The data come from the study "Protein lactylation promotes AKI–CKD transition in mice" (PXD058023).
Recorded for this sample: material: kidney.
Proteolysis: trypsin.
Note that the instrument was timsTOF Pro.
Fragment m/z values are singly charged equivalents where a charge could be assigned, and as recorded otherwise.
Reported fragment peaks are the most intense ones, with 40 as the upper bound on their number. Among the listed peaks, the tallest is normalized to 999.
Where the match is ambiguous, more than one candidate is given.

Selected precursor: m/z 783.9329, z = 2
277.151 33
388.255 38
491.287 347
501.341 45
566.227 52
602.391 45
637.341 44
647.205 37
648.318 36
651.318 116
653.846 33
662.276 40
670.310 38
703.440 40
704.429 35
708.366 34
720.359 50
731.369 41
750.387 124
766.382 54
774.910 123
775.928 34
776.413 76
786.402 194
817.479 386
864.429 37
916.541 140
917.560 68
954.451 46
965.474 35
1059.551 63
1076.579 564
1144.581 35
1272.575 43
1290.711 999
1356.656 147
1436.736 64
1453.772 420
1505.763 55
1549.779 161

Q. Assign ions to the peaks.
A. 388.255: y3 +QIK, 501.341: y4 +L, 602.391: y5 +T, 703.440: y6 +T, 817.479: y7 +N, 916.541: y8 +V, 1076.579: y9 +C(cam), 1290.711: y10 +K(hib), 1453.772: y11 +Y, 491.287: b3 +IYK(hib), 651.318: b4 +C(cam), 750.387: b5 +V, 864.429: b6 +N, 965.474: b7 +T, 1059.551: y9-NH3, 637.341: y10-NH3²⁺, 1436.736: y11-NH3

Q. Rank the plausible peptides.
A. IYK(hib)C(cam)VNTTLQIK (90%)

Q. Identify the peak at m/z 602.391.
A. The ion y5 gives the peak at m/z 602.391; it corresponds to the last 5 residues (TLQIK), charge 1+.